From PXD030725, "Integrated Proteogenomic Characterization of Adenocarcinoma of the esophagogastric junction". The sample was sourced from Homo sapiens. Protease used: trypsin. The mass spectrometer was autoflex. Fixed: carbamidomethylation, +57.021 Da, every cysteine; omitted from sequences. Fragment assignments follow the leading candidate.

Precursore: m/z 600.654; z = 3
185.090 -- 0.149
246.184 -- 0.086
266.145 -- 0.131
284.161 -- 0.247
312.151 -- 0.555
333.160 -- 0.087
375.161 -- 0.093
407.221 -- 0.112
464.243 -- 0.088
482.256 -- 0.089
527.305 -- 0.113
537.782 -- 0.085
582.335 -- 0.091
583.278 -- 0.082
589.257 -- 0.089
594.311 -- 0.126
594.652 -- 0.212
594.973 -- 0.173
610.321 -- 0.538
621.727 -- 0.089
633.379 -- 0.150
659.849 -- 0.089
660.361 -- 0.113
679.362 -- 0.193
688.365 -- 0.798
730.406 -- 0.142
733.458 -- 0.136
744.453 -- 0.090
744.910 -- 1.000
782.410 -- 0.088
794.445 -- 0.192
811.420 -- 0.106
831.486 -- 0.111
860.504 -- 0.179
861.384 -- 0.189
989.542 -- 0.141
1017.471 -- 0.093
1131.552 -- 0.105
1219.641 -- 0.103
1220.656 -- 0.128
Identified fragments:
744.910: y(13)++
688.365: y(12)++
312.151: b(3)
610.321: y(10)++
284.161: a(3)
594.652: parent-H2O+++
679.362: y(12)-H2O++
794.445: y(14)++
860.504: y(7)
594.973: parent-NH3+++
633.379: y(5)
185.090: a(2)
989.542: y(8)
407.221: b(4)-H2O
811.420: b(8)
1219.641: y(10)
482.256: b(5)
659.849: y(11)++
464.243: b(5)-H2O
246.184: y(2)
What it could be:
#1 [Delta:H(2)C(2)]-EGVIGVTEEQVHHIVK (85%)
PTMs: an acetaldehyde adduct on the N-terminus; Calculated mass: 1798.9577 Da; Explained intensity: 70%; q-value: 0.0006; Protein match: SUN domain-containing protein 2 (SUN2, Q9UH99); Protein positions: 518-533; Residues whose order the peaks leave open: E1-G2, T7-E8, Q10-V11, H12-I14, V15-K16